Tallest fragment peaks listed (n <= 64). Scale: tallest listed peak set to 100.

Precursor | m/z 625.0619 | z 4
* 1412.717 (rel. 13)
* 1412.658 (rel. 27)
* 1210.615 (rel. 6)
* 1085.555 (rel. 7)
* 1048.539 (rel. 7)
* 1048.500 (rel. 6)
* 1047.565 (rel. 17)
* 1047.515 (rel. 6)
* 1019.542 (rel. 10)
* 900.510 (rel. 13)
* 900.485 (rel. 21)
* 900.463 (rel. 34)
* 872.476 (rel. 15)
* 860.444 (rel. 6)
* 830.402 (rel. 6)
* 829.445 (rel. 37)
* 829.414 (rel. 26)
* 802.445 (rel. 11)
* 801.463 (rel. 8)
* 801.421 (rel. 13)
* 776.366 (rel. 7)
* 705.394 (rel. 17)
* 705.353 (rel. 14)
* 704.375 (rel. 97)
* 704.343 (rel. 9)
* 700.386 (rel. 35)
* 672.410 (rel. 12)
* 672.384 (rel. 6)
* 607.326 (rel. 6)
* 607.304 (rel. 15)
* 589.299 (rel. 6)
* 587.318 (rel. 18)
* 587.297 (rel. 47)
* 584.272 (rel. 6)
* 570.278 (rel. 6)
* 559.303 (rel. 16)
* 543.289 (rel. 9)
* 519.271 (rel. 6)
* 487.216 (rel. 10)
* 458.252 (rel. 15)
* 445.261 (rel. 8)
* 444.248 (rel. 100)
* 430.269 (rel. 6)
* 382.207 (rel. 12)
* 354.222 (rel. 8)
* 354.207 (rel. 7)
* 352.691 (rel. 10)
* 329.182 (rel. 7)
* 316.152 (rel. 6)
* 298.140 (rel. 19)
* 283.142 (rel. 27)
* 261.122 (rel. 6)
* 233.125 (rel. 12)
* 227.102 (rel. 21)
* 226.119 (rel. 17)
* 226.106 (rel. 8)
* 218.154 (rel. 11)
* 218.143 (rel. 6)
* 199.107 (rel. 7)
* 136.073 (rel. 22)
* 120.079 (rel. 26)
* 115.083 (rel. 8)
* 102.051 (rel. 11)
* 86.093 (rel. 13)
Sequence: RGPFELEAFYSDPQGVPYPEAK (very strong)
Calculated mass: 2496.1961 Da
Intensity explained: 63%
Protein match: Heat shock protein 105 kDa (HSPH1, Q92598)
Protein's organism: Homo sapiens
Neutral mass: 2496.218 Da
Fragment matches:
444.248	y(4)
704.375	y(6)
587.297	b(5)
700.386	b(6)
900.463	b(8)
283.142	internal PQG
1412.658	b(12)
829.414	b(7)
120.079	imm F
136.073	imm Y
227.102	internal PE
298.140	internal PEA
226.119	internal PQ
559.303	a(5)
607.304	y(5)
458.252	b(4)
218.154	y(2)
1019.542	a(9)
352.691	y(6)^2+
543.289	y(10)^2+
329.182	y(3)-18
1085.555	y(10)
672.384	a(6)
261.122	internal PY
1047.515	b(9)
589.299	y(5)-18
860.444	y(8)
570.278	b(5)-17
1210.615	b(10)

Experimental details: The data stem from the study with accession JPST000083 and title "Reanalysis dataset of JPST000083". Sample from Homo sapiens. Deep proteome profiling of a human induced pluripotent stem cell line by single-shot LC-MS/MS on a two-meter monolithic silica C18 capillary column without prefractionation. there are no experimental groups. The sample: strain: 414C2 induced pluripotent stem cell line; material: cells. Protein cleavage by trypsin. Mass spectrometer used: TripleTOF 5600.